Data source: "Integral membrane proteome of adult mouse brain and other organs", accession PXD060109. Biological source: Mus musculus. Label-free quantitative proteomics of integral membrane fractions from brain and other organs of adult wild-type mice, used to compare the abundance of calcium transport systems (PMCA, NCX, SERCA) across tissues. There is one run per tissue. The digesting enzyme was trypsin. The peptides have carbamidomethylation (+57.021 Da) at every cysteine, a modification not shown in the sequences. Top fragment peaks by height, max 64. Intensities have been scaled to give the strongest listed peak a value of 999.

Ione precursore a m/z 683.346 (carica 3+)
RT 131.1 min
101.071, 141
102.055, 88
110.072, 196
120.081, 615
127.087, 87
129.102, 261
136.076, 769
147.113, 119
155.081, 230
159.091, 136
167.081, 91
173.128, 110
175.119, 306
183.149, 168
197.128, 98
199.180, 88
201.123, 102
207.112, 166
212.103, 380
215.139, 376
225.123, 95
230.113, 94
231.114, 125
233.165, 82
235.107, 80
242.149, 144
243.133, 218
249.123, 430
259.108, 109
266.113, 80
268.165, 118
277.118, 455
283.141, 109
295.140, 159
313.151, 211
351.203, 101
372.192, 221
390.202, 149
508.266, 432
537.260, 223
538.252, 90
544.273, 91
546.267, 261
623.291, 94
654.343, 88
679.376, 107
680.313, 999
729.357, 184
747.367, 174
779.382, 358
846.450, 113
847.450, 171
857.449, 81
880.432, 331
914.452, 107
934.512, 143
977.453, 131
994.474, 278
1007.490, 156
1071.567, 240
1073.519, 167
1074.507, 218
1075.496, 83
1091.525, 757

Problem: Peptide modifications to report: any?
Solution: Modifications to report: none.

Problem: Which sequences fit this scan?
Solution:
#1 EFIATQGPLPNTVGDFWR (firm, 99%)

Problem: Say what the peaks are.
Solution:
imm Q	101.071
a1	102.055
imm F	120.081
int GP-CO	127.087
int GP	155.081
imm W	159.091
int TV-CO	173.128
y1	175.119
int TV	201.123
int PN	212.103
int TQ	230.113
a2	249.123
b2-H2O	259.108
int GPL	268.165
b2	277.118
int QGP	283.141
int PNT-H2O	295.140
int PNT	313.151
b3-H2O	372.192
b3	390.202
y3	508.266
y9-H2O(2+)	537.260
b5-H2O	544.273
y9(2+)	546.267
y4	623.291
y5	680.313
b7-H2O	729.357
b7	747.367
y6	779.382
y7	880.432
y8-NH3	977.453
y8	994.474
y9-H2O	1073.519
y9-NH3	1074.507
y9	1091.525

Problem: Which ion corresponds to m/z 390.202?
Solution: Ion: b3. m/z: 390.202. Corresponds to the first 3 residues (EFI), charge 1+.

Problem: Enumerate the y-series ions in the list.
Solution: y1, y3, y4, y5, y6, y7, y8 and y9.